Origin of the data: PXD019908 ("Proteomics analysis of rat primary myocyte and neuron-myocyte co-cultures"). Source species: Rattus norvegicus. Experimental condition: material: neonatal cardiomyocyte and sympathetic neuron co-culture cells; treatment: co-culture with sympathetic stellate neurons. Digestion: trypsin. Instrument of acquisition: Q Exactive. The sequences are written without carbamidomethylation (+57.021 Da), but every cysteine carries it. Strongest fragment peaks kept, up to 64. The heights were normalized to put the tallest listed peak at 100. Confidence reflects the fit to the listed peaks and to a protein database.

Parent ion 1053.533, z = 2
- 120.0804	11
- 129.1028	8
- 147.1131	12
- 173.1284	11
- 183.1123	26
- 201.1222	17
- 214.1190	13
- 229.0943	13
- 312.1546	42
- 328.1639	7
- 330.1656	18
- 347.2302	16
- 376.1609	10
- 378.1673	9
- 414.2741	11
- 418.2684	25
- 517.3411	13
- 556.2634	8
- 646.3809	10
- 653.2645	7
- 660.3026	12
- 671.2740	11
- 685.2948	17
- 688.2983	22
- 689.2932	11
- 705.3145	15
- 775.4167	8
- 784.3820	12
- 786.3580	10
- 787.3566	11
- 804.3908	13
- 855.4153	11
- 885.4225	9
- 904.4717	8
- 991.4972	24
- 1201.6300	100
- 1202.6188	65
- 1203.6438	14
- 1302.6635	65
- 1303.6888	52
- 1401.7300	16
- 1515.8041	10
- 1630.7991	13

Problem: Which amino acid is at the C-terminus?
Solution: Lysine (K).

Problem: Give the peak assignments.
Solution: 120.0804 -> imm F, 129.1028 -> y1-H2O, 147.1131 -> y1, 173.1284 -> a2, 183.1123 -> b2-H2O, 201.1222 -> b2, 214.1190 -> int(NV), 229.0943 -> int(NN), 312.1546 -> b3-H2O, 328.1639 -> int(NNV), 330.1656 -> b3, 347.2302 -> y3, 376.1609 -> int(FNN), 378.1673 -> int(TEF), 418.2684 -> y4, 517.3411 -> y5, 556.2634 -> int(PLSEE), 646.3809 -> y6, 688.2983 -> b6-NH3, 705.3145 -> b6, 775.4167 -> y7, 787.3566 -> b7-NH3, 804.3908 -> b7, 904.4717 -> y8, 991.4972 -> y9, 1201.6300 -> y11, 1202.6188 -> b11, 1302.6635 -> y12, 1401.7300 -> y13, 1515.8041 -> y14

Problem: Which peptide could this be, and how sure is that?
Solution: VTEFNNVTPLSEEEVASIK
Conf.: 99%

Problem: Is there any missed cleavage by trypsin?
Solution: Missed sites: 0.

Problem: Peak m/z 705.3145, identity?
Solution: For m/z 705.3145, the assignment is b6: the first 6 residues (VTEFNN), charge 1+.

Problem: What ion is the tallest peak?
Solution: The signal at m/z 1201.6300 corresponds to y11, namely the last 11 residues (PLSEEEVASIK), charge 1+.

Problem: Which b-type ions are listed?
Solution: b2, b3, b6, b7 and b11.